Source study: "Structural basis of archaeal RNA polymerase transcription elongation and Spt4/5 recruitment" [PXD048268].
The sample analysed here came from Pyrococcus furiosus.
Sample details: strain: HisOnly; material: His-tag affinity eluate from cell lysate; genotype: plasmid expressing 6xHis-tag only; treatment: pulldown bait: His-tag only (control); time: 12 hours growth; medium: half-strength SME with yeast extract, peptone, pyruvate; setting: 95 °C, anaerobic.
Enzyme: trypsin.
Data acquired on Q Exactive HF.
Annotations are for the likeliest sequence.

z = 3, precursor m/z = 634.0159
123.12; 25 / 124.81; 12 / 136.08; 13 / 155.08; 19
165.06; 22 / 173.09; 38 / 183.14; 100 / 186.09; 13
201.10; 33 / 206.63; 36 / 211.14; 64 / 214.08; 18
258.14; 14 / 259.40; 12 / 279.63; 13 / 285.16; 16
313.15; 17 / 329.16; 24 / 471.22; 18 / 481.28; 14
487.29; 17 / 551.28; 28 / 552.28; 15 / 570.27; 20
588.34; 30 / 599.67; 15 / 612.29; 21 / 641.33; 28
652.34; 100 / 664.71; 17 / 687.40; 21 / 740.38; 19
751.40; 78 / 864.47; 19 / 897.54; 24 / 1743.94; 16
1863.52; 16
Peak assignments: 551.28 is y5, 652.34 is y6 +T, 751.40 is y7 +V, 864.47 is y8 +L, 481.28 is y9^2 +P, 641.33 is b7, 740.38 is b8 +V, 487.29 is y5-CH4SO, 588.34 is y6-CH4SO, 687.40 is y7-CH4SO, 897.54 is y9-CH4SO, 173.09 is a2, 258.14 is internal-VTG, 285.16 is internal-GQV
Best candidate: AEGGQVVVAGAPLVTGTM(+15.99)VK [0.90]
Monoisotopic mass: 1899.0135 Da
Mass error: +6.5 ppm
Matched intensity: 44%
Cleavages seen: 7 of 19
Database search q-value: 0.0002
Protein match: Phosphoenolpyruvate synthase (ppsA, P42850)
Protein positions: 497-516
Precursor neutral mass: 1899.026 Da
Residues whose order the peaks leave open: A1-V7, A9-A11, G16-K20